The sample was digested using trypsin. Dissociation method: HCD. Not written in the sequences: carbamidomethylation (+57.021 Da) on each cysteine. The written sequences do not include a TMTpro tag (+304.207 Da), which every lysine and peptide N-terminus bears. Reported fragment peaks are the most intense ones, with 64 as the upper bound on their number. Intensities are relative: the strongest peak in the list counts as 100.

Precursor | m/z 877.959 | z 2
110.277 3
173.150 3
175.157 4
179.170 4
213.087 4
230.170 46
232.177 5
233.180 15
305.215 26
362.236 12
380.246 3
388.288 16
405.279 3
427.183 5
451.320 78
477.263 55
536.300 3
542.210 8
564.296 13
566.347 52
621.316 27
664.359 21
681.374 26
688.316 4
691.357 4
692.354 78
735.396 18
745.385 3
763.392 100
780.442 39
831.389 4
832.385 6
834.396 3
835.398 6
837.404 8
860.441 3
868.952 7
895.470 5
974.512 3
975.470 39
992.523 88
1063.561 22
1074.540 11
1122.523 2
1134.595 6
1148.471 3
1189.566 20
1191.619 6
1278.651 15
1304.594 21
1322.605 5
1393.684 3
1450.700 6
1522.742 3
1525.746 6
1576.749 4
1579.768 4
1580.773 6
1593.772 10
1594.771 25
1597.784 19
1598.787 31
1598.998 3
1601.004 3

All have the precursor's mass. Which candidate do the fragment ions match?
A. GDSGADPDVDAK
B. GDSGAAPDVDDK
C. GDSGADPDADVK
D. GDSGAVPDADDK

B fits best.

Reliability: very strong, 99%
Marked peaks:
451.320,y(1)
566.347,y(2)
681.374,y(3)
780.442,y(4)
895.470,y(5)
992.523,y(6)
1063.561,y(7)
1134.595,y(8)
1191.619,y(9)
1278.651,y(10)
1393.684,y(11)
362.236,b(1)
477.263,b(2)
564.296,b(3)
621.316,b(4)
692.354,b(5)
763.392,b(6)
860.441,b(7)
975.470,b(8)
1074.540,b(9)
1189.566,b(10)
1304.594,b(11)
974.512,y(6)-H2O
745.385,b(6)-H2O
536.300,a(3)
664.359,a(5)
735.396,a(6)
868.952,precursor-H2O++
213.087,internal PD
427.183,internal PDVD
542.210,internal PDVDD
305.215,intact tag